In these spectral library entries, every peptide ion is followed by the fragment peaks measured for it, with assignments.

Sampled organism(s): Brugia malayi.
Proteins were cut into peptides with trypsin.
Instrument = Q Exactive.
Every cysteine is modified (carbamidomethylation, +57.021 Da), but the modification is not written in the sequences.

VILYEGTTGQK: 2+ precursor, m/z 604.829
101.071 / 52 (Q immonium); 102.055 / 31 (E immonium); 129.066 / 46; 129.102 / 36 (y1-H2O+);
136.076 / 32 (Y immonium); 145.097 / 12; 147.113 / 13 (y1+); 158.092 / 11;
167.081 / 13; 169.133 / 17; 173.056 / 32; 173.092 / 15;
173.128 / 13; 175.119 / 34; 183.113 / 36; 185.092 / 13;
185.165 / 100 (a2+); 196.145 / 65; 197.128 / 71; 199.071 / 12;
201.123 / 67; 211.108 / 17; 213.160 / 64 (b2+); 214.155 / 67;
224.139 / 17; 225.123 / 23; 229.118 / 19; 242.150 / 23;
244.093 / 26; 249.159 / 14; 268.130 / 12; 294.144 / 19;
312.155 / 24; 326.243 / 13 (b3+); 332.193 / 12 (y3+); 333.187 / 20;
353.182 / 19; 383.191 / 20; 416.224 / 11; 468.207 / 26;
474.713 / 11; 480.223 / 13; 523.927 / 13; 563.289 / 26;
579.279 / 14; 591.308 / 20 (y6+); 595.288 / 87; 595.789 / 94;
609.265 / 25; 611.269 / 21; 658.350 / 16; 720.351 / 30 (y7+);
744.366 / 16; 775.372 / 12; 784.883 / 17; 785.386 / 19;
838.379 / 19; 839.377 / 25; 883.415 / 47 (y8+); 902.437 / 16;
903.440 / 18; 966.436 / 16; 967.441 / 23; 996.500 / 65 (y9+)
Certainty: 99%

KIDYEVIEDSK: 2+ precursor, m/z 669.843
101.071 / 3; 101.107 / 7 (a1+); 102.055 / 10 (E immonium); 110.071 / 8;
120.081 / 8; 129.066 / 3; 129.102 / 100 (y1-H2O+); 130.049 / 2;
130.086 / 13 (y1-NH3+); 136.075 / 22 (Y immonium); 147.113 / 19 (y1+); 157.133 / 3;
171.112 / 2; 175.119 / 4; 183.148 / 4; 197.164 / 16;
199.107 / 6; 199.180 / 3; 201.123 / 8 (int(ID-CO)); 211.143 / 3;
214.191 / 4 (a2+); 215.139 / 4 (int(IE-CO)); 216.134 / 4 (y2-H2O+); 224.175 / 6 (b2-H2O+);
225.159 / 3 (b2-NH3+); 229.118 / 7 (int(ID)); 234.144 / 46 (y2+); 240.133 / 3;
242.186 / 6 (b2+); 243.133 / 3 (int(IE)); 251.102 / 26 (int(DY-CO)); 265.118 / 5 (int(YE-CO));
277.454 / 2; 279.097 / 14 (int(DY)); 293.112 / 12 (int(YE)); 349.171 / 9 (y3+);
357.213 / 7 (b3+); 359.027 / 2; 360.028 / 4; 361.024 / 3;
392.181 / 7 (int(IDY)); 408.139 / 17 (int(DYE)); 460.202 / 4 (y4-H2O+); 478.213 / 7 (y4+);
507.208 / 8 (int(DYEV)); 521.223 / 4 (int(IDYE)); 568.481 / 3; 573.286 / 3 (y5-H2O+);
591.296 / 8 (y5+); 620.289 / 4; 649.321 / 3 (b5+); 660.835 / 4 (precursor-H2O++);
661.332 / 10 (precursor-NH3++); 690.367 / 5 (y6+); 720.389 / 4 (a6+); 740.839 / 3;
748.384 / 6 (b6+); 819.406 / 4 (y7+); 832.920 / 3; 979.472 / 3;
982.470 / 8 (y8+); 1097.495 / 22 (y9+); 1105.544 / 10 (b9+); 1210.578 / 11 (y10+)
Certainty: 99%

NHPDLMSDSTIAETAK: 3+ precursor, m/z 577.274
102.055 / 9 (E immonium); 104.053 / 65 (M immonium); 110.071 / 42 (H immonium); 116.070 / 7;
129.102 / 33 (y1-H2O+); 130.086 / 19 (y1-NH3+); 143.081 / 7; 143.117 / 9;
145.096 / 7 (int(TA-CO)); 147.112 / 29 (y1+); 157.060 / 11; 157.133 / 34 (int(IA-CO));
171.076 / 13; 173.091 / 17 (int(TA)); 175.071 / 8 (int(SD-CO)); 175.118 / 18;
179.092 / 7; 185.055 / 7 (int(SD-H2O)); 185.091 / 15 (int(PD-CO)); 185.128 / 35 (int(IA));
187.143 / 20; 190.060 / 8; 199.107 / 8; 201.086 / 20 (int(AE));
201.122 / 14 (y2-NH3+); 203.065 / 14 (int(SD)); 203.102 / 8 (int(ET-CO)); 207.086 / 10;
213.086 / 55 (int(PD)); 217.071 / 7; 218.149 / 22 (y2+); 224.113 / 13 (a2+);
229.117 / 10 (int(DL)); 231.097 / 9 (int(ET)); 235.081 / 66 (b2-NH3+); 238.154 / 7;
252.108 / 100 (b2+); 272.086 / 10; 284.123 / 14 (int(AET-H2O)); 302.132 / 13 (int(AET));
319.196 / 31 (y3+); 326.169 / 23 (int(PDL)); 345.223 / 12; 350.683 / 42;
430.228 / 7 (y4-H2O+); 447.159 / 10 (b4-NH3+); 448.238 / 16 (y4+); 464.186 / 25 (b4+);
474.265 / 14; 519.275 / 69 (y5+); 549.276 / 11; 565.599 / 10;
603.307 / 14; 632.358 / 46 (y6+); 700.358 / 68; 708.309 / 28 (b6+);
733.404 / 20 (y7+); 815.384 / 21; 820.436 / 12 (y8+); 910.366 / 13 (b8+);
928.470 / 13; 979.390 / 9 (b9-H2O+); 1022.493 / 10 (y10+); 1080.437 / 12 (b10-H2O+)
Certainty: 99%